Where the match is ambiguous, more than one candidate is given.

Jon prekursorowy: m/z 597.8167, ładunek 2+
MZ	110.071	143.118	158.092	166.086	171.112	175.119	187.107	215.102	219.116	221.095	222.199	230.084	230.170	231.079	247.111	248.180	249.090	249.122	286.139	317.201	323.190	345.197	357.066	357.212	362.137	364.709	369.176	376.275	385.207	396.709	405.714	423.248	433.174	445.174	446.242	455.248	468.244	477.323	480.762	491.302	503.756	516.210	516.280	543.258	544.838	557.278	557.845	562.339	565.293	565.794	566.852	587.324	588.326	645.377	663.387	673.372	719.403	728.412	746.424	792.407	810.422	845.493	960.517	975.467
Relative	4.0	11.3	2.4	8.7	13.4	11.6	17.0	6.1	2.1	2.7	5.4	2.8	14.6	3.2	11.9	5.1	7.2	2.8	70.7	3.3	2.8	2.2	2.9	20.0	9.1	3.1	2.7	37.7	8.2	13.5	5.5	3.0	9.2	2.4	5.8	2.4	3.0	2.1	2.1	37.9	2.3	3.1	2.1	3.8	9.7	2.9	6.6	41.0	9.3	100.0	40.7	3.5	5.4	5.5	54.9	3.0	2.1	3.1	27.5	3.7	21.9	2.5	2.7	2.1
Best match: VADVM(ox)TADK(tmt), probability 0.99
Formula: C47[13C]4H88N11[15N]O18S | Precursor error: +2.0 ppm | Share of listed intensity explained: 65% | Bond coverage: 7 of 8 | Species: Oceanidesulfovibrio marinus | Neutral mass: 1193.619 Da
What each peak is:
- a2, 143.118
- b2, 171.112
- int. DV-CO, 187.107
- int. DV, 215.102
- int. VM(ox)-CO, 219.116
- int. M(ox)T-CO, 221.095
- intact tag, 230.170
- int. M(ox)T-H2O, 231.079
- int. VM(ox), 247.111
- int. M(ox)T, 249.090
- b3, 286.139
- y4-H2O(2+), 323.190
- a4, 357.212
- int. DVM(ox), 362.137
- y1, 376.275
- b4, 385.207
- y5-H2O(2+), 396.709
- y5(2+), 405.714
- y6-CH4SO(2+), 423.248
- int. ADVM(ox), 433.174
- y6-H2O(2+), 446.242
- y6(2+), 455.248
- b5-CH4SO, 468.244
- y2, 491.302
- y7-H2O(2+), 503.756
- y3, 562.339
- y4-H2O, 645.377
- y4, 663.387
- y5-CH4SO, 746.424
- y5-H2O, 792.407
- y5, 810.422
- y6-CH4SO, 845.493
- y7-CH4SO, 960.517

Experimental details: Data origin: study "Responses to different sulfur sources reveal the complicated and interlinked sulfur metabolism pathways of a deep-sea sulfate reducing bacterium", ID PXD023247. Sample organism: Oceanidesulfovibrio marinus. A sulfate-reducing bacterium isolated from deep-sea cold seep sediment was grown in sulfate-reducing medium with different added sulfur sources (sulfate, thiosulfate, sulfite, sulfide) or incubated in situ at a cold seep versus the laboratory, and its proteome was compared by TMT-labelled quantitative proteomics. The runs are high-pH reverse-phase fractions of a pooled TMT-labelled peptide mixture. Sample conditions: run type: fraction series; strain: CS1; material: cells. Digestion enzyme: trypsin. Instrument: Q Exactive Plus, HCD.